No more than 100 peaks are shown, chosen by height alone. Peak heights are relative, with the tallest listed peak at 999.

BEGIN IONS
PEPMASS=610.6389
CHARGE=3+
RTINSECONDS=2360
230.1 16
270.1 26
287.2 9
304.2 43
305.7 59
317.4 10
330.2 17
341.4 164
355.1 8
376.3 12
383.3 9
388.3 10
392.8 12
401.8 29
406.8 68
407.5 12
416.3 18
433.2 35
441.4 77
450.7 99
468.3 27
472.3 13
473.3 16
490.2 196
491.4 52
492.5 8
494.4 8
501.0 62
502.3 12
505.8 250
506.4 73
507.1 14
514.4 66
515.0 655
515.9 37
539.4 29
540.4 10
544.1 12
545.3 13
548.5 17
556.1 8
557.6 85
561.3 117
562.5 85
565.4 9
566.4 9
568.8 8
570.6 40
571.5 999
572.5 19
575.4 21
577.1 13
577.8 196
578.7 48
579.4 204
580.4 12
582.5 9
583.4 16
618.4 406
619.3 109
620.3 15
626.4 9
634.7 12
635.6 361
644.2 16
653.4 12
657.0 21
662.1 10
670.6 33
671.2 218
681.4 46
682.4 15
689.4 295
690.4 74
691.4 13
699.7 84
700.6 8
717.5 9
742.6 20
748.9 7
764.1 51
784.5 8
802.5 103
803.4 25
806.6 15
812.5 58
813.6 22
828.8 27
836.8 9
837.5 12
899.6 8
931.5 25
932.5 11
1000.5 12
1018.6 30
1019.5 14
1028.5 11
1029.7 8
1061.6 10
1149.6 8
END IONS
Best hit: [TMT6plex]-THAAAMSELAGAGEER (confidence 99%)
PTMs: a TMT 6/10/11-plex tag on the N-terminus; Formula: C72[13C]4H125N22[15N]O27S; Theoretical neutral mass: 1828.8941 Da; Share of listed intensity explained: 74%; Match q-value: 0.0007; Protein match: Uncharacterized protein (PECAL_5P22480, A0A8J2T1E0); Organism: Pelagomonas calceolata; Precursor neutral mass: 1828.895 Da
Interpreted peaks: 270.1 (b3^2), 304.2 (y2), 305.7 (b4^2), 341.4 (b5^2), 401.8 (y8^2), 406.8 (b6^2), 433.2 (y3), 450.7 (b7^2), 468.3 (b2), 490.2 (y4), 491.4 (y4 isotope), 505.8 (b8-H2O^2), 515.0 (b8^2), 539.4 (b3), 540.4 (b3 isotope), 561.3 (y5), 571.5 (b9^2), 575.4 (y11^2), 618.4 (y6), 619.3 (y6 isotope), 635.6 (b11^2), 671.2 (b12^2), 681.4 (b5), 682.4 (b5 isotope), 689.4 (y7), 699.7 (b13^2), 764.1 (b14^2), 802.5 (y8), 803.4 (y8 isotope), 812.5 (b6), 813.6 (b6 isotope), 931.5 (y9), 932.5 (y9 isotope), 1018.6 (y10), 1019.5 (y10 isotope)

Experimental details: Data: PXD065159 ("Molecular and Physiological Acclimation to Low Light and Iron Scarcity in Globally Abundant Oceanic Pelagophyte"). Sample species: Pelagomonas calceolata. Recorded for this sample: strain: CCMP1756; material: cells; medium: Aquil synthetic seawater; mixed conditions: iron replete, deplete and resupply at high and low light, day and night, plus pooled reference; fraction: 3. Enzyme used for proteolysis: trypsin. Instrument and fragmentation method: LTQ Orbitrap Velos, CID. Fragments were measured at unit resolution, so match them within 0.5 m/z.